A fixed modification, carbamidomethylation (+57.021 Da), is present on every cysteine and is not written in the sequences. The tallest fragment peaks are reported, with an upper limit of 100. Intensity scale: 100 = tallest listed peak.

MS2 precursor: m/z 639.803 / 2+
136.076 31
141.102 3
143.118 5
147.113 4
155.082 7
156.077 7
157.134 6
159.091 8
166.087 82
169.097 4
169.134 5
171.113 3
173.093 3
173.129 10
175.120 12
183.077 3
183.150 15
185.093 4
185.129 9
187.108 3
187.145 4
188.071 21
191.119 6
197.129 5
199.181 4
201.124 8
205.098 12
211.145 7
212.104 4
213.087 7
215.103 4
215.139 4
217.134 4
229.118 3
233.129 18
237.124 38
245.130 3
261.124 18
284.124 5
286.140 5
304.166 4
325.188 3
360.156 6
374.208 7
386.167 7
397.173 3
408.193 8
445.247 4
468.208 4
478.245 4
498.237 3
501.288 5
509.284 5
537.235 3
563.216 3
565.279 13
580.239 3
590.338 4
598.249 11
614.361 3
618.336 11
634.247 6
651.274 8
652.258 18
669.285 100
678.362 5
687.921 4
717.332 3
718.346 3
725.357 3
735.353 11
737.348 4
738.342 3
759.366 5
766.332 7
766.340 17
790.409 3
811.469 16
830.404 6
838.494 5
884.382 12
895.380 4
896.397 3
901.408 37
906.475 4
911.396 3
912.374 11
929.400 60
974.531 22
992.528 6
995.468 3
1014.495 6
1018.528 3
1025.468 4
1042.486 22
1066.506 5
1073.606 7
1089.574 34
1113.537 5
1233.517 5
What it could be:
- APDPSSNPYLAF, probability 99%
Modifications: none | Monoisotopic mass: 1277.5928 Da | From protein: Glutamine synthetase (glnA3, A0ABY3Z7X3) | Residues: 360-371 | Termini: one end was not made by the enzyme | Order not shown by the fragments: A1-P2, P4-S5, S6-N7
Ion assignments: 136.076 -> immonium Y; 141.102 -> a2; 157.134 -> int LA-CO; 166.087 -> y1; 169.097 -> b2; 185.093 -> int PS; 185.129 -> int LA; 212.104 -> int NP; 213.087 -> int PD; 233.129 -> int PY-CO; 237.124 -> y2; 261.124 -> int PY; 284.124 -> b3; 374.208 -> int PYL; 386.167 -> int PSSN; 397.173 -> int PDPS; 445.247 -> int PYLA; 468.208 -> b5; 537.235 -> b6-H2O; 598.249 -> int PDPSSN; 651.274 -> b7-H2O; 652.258 -> b7-NH3; 669.285 -> b7; 738.342 -> a8; 766.340 -> b8; 901.408 -> a9; 911.396 -> b9-H2O; 912.374 -> b9-NH3; 929.400 -> b9; 1014.495 -> a10; 1025.468 -> b10-NH3; 1042.486 -> b10

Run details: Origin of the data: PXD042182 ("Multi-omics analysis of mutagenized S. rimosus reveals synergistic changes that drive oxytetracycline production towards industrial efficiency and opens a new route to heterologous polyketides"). Sample: Streptomyces rimosus subsp. rimosus. Sample details: material: cells. Digestion protease: trypsin. Analysis was carried out on Q Exactive HF. Fragment peaks have been charge-reduced to 1+ wherever their charge could be determined.